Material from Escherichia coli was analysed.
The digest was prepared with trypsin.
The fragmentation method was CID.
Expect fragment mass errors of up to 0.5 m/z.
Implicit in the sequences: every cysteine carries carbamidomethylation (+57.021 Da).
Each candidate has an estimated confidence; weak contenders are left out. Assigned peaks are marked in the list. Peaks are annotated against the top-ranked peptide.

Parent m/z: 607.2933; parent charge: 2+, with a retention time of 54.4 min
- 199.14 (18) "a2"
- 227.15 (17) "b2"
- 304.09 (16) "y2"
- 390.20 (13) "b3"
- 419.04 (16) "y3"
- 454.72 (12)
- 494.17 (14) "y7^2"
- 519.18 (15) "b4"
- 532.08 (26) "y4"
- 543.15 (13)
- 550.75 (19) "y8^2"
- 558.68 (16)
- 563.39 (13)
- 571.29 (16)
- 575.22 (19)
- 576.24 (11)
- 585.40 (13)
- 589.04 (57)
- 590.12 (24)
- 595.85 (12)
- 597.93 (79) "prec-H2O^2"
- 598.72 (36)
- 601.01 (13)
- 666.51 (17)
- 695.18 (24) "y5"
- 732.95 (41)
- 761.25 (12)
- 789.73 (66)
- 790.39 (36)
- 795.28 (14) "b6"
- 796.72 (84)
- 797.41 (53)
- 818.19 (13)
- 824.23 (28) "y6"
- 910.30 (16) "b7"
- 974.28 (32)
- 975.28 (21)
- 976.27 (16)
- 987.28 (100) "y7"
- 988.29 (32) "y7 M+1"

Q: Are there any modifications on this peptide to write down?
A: Yes, the following: dioxidation on M3.

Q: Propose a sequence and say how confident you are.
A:
* IIM(+31.99)EYLDER: 0.90